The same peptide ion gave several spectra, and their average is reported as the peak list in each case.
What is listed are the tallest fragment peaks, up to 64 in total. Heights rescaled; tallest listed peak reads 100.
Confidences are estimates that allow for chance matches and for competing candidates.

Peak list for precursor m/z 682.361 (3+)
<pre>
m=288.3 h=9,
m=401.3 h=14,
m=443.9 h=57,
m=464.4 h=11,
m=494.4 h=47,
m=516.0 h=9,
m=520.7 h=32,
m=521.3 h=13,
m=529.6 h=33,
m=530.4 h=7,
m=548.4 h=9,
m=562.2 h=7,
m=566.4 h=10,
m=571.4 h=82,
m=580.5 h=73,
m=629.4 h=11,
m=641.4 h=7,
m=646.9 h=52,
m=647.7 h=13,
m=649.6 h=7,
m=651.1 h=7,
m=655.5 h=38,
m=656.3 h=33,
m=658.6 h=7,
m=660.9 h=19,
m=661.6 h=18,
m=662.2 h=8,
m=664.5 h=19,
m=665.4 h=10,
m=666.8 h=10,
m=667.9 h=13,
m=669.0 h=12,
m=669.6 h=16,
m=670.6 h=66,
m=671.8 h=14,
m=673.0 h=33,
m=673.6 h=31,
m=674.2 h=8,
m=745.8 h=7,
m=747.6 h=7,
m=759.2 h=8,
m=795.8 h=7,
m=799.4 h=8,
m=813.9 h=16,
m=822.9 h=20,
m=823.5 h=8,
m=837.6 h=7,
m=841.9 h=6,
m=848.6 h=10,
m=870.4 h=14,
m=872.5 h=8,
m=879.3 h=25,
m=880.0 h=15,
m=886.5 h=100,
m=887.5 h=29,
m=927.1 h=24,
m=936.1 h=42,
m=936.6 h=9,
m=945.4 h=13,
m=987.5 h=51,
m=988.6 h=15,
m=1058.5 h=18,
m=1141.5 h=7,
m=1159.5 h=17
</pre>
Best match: HFGM(ox)IAGGTGITPM(ox)LQIIR [99%]
Modifications: oxidation on M4 and oxidation on M14; Bonds covered: 8 of 18
Matched peaks:
mz,ion
288.3,y2 +IR
401.3,y3 +I
886.5,y7
443.9,y7++
987.5,y8 +T
494.4,y8++
658.6,y12++
945.4,b10
1058.5,b11 +I
529.6,b11++
1159.5,b12 +T
580.5,b12++
759.2,b15++ +PM(ox)L
822.9,b16++ +Q
879.3,b17++ +I
936.1,b18++ +I
649.6,y12-H2O++
464.4,b10-H2O++
520.7,b11-H2O++
1141.5,b12-H2O
571.4,b12-H2O++
813.9,b16-H2O++
927.1,b18-H2O++
870.4,b9-H2O or b17-H2O++
887.5,y7 isotope
988.6,y8 isotope

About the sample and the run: Source species: Schizosaccharomyces pombe. Note that fragmentation was by CID. Fragment m/z values are accurate only to about 0.5.